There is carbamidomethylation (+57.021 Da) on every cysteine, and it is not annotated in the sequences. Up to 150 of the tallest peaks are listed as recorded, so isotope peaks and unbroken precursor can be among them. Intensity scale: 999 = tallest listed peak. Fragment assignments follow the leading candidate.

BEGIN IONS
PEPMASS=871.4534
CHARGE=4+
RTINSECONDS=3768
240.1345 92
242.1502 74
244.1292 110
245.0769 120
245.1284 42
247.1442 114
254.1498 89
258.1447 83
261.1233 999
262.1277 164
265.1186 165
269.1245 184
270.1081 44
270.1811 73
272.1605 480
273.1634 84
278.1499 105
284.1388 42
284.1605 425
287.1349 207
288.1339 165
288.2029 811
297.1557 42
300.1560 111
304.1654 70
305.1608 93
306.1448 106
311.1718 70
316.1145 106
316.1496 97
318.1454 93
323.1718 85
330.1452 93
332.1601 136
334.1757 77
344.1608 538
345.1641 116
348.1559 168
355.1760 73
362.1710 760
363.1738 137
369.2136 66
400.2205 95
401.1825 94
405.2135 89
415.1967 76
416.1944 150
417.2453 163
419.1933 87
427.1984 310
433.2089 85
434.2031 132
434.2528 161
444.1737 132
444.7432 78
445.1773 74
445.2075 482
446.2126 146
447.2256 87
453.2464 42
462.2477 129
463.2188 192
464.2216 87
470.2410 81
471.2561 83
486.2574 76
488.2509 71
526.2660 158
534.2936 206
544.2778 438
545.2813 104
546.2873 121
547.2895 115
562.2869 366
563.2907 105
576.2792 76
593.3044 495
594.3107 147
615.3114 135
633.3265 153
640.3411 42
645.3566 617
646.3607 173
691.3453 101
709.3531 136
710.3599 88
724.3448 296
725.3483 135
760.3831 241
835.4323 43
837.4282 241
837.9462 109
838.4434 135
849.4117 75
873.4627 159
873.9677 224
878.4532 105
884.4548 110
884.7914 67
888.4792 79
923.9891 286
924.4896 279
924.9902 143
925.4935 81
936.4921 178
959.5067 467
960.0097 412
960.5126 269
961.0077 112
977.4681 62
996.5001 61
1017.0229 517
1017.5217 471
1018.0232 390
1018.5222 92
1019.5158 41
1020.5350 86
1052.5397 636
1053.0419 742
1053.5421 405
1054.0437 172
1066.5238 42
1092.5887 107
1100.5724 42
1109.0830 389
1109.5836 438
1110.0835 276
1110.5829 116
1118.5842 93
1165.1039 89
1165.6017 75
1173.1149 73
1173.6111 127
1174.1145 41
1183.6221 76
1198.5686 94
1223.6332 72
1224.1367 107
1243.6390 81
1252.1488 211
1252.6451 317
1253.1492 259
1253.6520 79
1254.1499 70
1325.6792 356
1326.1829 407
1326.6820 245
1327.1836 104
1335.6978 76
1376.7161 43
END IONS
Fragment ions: y2 +LR 288.2029 | y3 +E 417.2453 | y4 +E 546.2873 | y5 +V 645.3566 | y6 +D 760.3831 | y7 +K 888.4792 | y7^2+ 444.7432 | y9 +VM 1118.5842 | y14^2+ 837.9462 | y15^2+ +A 873.4627 | y16^2+ +T 923.9891 | y17^2+ +A 959.5067 | y18^2+ +D 1017.0229 | y19^2+ +A 1052.5397 | y20^2+ +L 1109.0830 | y21^2+ +Q 1173.1149 | y22^2+ +T 1223.6332 | y23^2+ +G 1252.1488 | y24^2+ +F 1325.6792 | b3 +SLA 272.1605 | b4 +P 369.2136 | b6 +YT 633.3265 | y3-NH3 400.2205 | y9-H2O 1100.5724 | y23-NH3^2+ 1243.6390 | b3-H2O 254.1498 | b6-H2O 615.3114 | int ATA 244.1292 | int GTQ-H2O 269.1245 | int GTQ 287.1349 | int FGT-H2O 288.1339 | int LAD 300.1560 | int VFG 304.1654 | int FGT 306.1448 | int APY 332.1601 | int PYT-H2O 344.1608 | int PYT 362.1710 | int TVFG 405.2135 | int APYT 433.2089 | int FGTQ 434.2031 | int PYTT 463.2188 | int EVMK 488.2509 | int PYTTV 562.2869 | int PYTTVF 709.3531 | b3 isotope 273.1634 | int PYT-H2O isotope 345.1641 | int PYT isotope 363.1738 | int PYTT isotope 464.2216 | int PYTTV isotope 563.2907 | y5 isotope 646.3607 | int PYTTVF isotope 710.3599 | y14^2+ isotope 838.4434 | y15^2+ isotope 873.9677 | y16^2+ isotope 924.4896 | y16^2+ 2nd isotope 924.9902 | y16^2+ 3rd isotope 925.4935 | y17^2+ isotope 960.0097 | y17^2+ 2nd isotope 960.5126 | y17^2+ 3rd isotope 961.0077 | y18^2+ isotope 1017.5217 | y18^2+ 2nd isotope 1018.0232 | y18^2+ 3rd isotope 1018.5222 | y19^2+ isotope 1053.0419 | y19^2+ 2nd isotope 1053.5421 | y19^2+ 3rd isotope 1054.0437 | y20^2+ isotope 1109.5836 | y20^2+ 2nd isotope 1110.0835 | y20^2+ 3rd isotope 1110.5829 | y21^2+ isotope 1173.6111 | y21^2+ 2nd isotope 1174.1145 | y22^2+ isotope 1224.1367 | y23^2+ isotope 1252.6451 | y23^2+ 2nd isotope 1253.1492 | y23^2+ 3rd isotope 1253.6520 | y24^2+ isotope 1326.1829 | y24^2+ 2nd isotope 1326.6820 | y24^2+ 3rd isotope 1327.1836
Call: SLAPYTTVFGTQLADATATVRAEVMKDVEELR (0.99)
Modified residues: none; Elemental formula: C152H248N40O51S; Monoisotopic mass: 3481.7763 Da; Intensity explained: 64%; Backbone bonds with an ion: 21 of 31; Order taken from the database: S1-A3, Y5-T6, T7-V8, T19-E23, V24-M25, L31-R32

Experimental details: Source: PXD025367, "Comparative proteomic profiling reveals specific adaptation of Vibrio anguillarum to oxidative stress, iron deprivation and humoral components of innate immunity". Sample conditions: organism: Vibrio anguillarum. Digestion of the proteins employed trypsin. Spectra were recorded on Q Exactive using HCD fragmentation.